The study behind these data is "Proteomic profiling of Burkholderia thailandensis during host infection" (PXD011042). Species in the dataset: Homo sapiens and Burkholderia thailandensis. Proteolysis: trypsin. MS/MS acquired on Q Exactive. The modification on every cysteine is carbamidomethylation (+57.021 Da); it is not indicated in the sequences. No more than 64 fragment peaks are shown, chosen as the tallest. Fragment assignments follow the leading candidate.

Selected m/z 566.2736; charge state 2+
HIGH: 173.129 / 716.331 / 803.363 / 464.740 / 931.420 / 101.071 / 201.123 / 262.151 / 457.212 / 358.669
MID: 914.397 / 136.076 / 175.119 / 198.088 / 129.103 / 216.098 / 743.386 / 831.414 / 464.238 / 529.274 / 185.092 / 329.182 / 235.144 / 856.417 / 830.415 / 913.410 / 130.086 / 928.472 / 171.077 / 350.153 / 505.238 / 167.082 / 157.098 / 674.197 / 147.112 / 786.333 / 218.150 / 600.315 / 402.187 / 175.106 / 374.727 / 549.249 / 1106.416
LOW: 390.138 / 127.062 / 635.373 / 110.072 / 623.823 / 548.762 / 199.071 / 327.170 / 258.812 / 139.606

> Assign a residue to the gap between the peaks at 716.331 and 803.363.
Gap of 87.032 observed, consistent with residue mass 87.032 for serine (S).

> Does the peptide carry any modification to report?
Negative.

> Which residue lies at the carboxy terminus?
That is arginine (R).

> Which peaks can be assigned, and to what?
101.071: immonium Q, 157.098: internal-SP-CO, 167.082: internal-SP-H2O, 173.129: a2, 175.119: y1, 185.092: internal-SP, 198.088: internal-QS-H2O, 201.123: b2, 216.098: internal-QS, 262.151: y2, 329.182: b3, 350.153: y6-NH3^2, 358.669: y6^2, 402.187: y7^2, 457.212: y8-H2O^2, 505.238: y4, 716.331: y6, 786.333: y7-NH3, 803.363: y7, 913.410: y8-H2O, 914.397: y8-NH3, 931.420: y8

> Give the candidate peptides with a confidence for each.
SIQSPNQDSR
Est. probability: 99%

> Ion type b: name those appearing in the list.
b2 and b3.

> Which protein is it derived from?
N-acetylmuramoyl-L-alanine amidase (C7S16_6334, A0AAW9CRR7, Burkholderia thailandensis), residues 64 to 73.